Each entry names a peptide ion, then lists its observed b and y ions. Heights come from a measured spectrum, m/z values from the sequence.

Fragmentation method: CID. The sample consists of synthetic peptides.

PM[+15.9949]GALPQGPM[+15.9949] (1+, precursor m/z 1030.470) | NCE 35
320.127  0.050 y3
373.154  0.010 b4
448.186  0.010 y4
486.238  0.070 b5
545.239  1.000 y5
658.323  0.090 y6
711.349  0.180 b7
768.371  0.140 b8
786.381  0.050 y8
865.424  0.050 b9

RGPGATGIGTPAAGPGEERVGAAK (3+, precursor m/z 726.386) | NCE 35
218.150  0.020 y2
289.187  0.010 y3
301.193  0.020 y6++
346.208  0.050 y4
355.701  0.020 b8++
365.714  0.060 y7++
368.204  0.010 b4
384.212  0.050 b9++
430.235  0.010 y8++
434.735  0.070 b10++
439.241  0.040 b5
445.277  0.040 y5
458.746  0.010 y9++
483.262  0.060 b11++
507.272  0.550 y10++
518.780  0.130 b12++
535.783  0.490 y11++
540.289  0.050 b6
554.299  0.040 b13++
571.302  0.290 y12++
582.810  0.060 b14++
597.310  0.160 b7
601.378  0.100 y6
606.820  0.020 y13++
655.347  1.000 y14++
705.870  0.070 y15++
710.394  0.250 b8
730.421  0.040 y7
767.416  0.170 b9
788.889  0.010 b18++
790.923  0.020 y17++
819.434  0.010 y18++
859.463  0.070 y8
866.940  0.070 b19++
868.464  0.970 b10
869.958  0.460 y19++
916.485  0.190 y9
944.985  0.060 b21++
980.503  0.210 b22++
982.513  0.020 y22++
1011.024  0.040 y23++
1013.537  0.570 y10
1016.022  0.290 b23++
1036.553  0.170 b12
1070.559  0.600 y11
1107.591  0.250 b13
1141.596  0.220 y12
1164.612  0.270 b14
1212.633  0.060 y13
1309.686  0.180 y14
1447.729  0.030 b17
1467.755  0.010 y16

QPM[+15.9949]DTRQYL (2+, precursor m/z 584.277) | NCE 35
295.165  1.000 y2
423.224  0.250 y3
471.721  1.000 y7++
488.181  0.250 b4
518.729  0.500 b8++
579.325  0.750 y4
680.373  0.500 y5
795.400  0.500 y6

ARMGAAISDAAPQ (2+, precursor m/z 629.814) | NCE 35
244.129  0.420 y2
315.166  0.030 y3
487.245  0.010 b5
508.253  0.030 b11++
556.779  0.070 b12++
558.282  0.020 b6
588.262  0.070 y6
671.366  0.120 b7
701.346  0.010 y7
758.398  0.020 b8
873.425  0.020 b9
944.462  0.080 b10
1015.499  1.000 b11
1031.483  0.010 y11

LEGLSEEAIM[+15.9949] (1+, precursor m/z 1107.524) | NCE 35
350.174  0.010 y3
413.239  0.010 b4
479.217  0.050 y4
500.271  0.020 b5
608.260  0.030 y5
629.314  0.040 b6
695.292  0.080 y6
758.357  0.140 b7
808.376  0.020 y7
829.394  0.770 b8
865.397  0.180 y8
942.478  1.000 b9
994.440  0.010 y9

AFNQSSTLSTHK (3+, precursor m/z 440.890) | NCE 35
219.113  0.100 b2
430.727  0.040 y8++
472.251  0.020 y4
494.757  0.060 y9++
551.778  1.000 y10++
587.778  0.020 b11++
625.312  0.050 y11++
860.447  0.020 y8

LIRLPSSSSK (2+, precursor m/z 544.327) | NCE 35
227.175  0.431 b2
234.145  0.118 y2
248.124  0.020 y5++
297.210  0.020 b5++
321.177  0.137 y3
340.726  0.020 b6++
383.277  0.314 b3
384.242  0.059 b7++
408.209  0.098 y4
427.758  0.059 b8++
431.243  0.333 y8++
471.274  0.098 b9++
487.785  0.216 y9++
495.241  0.216 y5
496.361  0.392 b4
592.294  0.412 y6
593.413  0.118 b5
680.445  0.177 b6
705.378  0.177 y7
767.477  0.235 b7
854.509  0.373 b8
861.479  1.000 y8
941.541  0.529 b9
974.563  0.020 y9

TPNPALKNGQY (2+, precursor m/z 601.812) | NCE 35
182.081  0.050 y1
199.108  0.300 b2
310.140  0.020 y2
313.151  0.060 b3
367.161  0.030 y3
397.214  0.020 y7++
410.203  0.060 b4
418.735  0.020 b8++
445.740  0.220 y8++
447.246  0.040 b9++
481.204  0.230 y4
502.762  0.720 y9++
511.275  0.170 b10++
551.288  0.280 y10++
594.325  0.410 b6
609.299  0.220 y5
722.420  0.340 b7
793.420  0.100 y7
836.462  0.020 b8
890.473  1.000 y8
893.484  0.050 b9
1004.516  0.210 y9
1021.543  0.050 b10

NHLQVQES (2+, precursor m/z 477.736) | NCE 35
235.092  0.130 y2
252.109  0.010 b2
360.693  0.050 b6++
363.151  0.130 y3
365.193  0.020 b3
425.214  1.000 b7++
462.219  0.090 y4
493.252  0.130 b4
592.320  0.260 b5
703.362  0.020 y6
720.379  0.490 b6
849.421  0.150 b7

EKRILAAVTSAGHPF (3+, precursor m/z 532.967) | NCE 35
166.086  0.090 y1
200.603  0.020 y3++
229.113  0.010 y4++
263.139  0.220 y2
264.169  0.030 b4++
308.148  0.010 y6++
356.229  0.030 b6++
358.672  0.110 y7++
391.748  0.080 b7++
400.198  0.050 y3
408.206  0.030 y8++
414.246  0.040 b3
441.282  0.490 b8++
443.725  0.020 y9++
457.219  0.210 y4
479.243  0.090 y10++
491.806  0.380 b9++
527.330  0.020 b4
528.257  0.020 y5
570.840  0.150 b11++
599.351  0.040 b12++
615.289  0.450 y6
640.414  0.040 b5
667.881  0.240 b13++
670.378  0.030 y13++
711.451  0.060 b6
716.336  1.000 y7
734.425  0.190 y14++
782.488  0.080 b7
815.405  0.070 y8
881.557  0.140 b8
886.442  0.010 y9
957.479  0.010 y10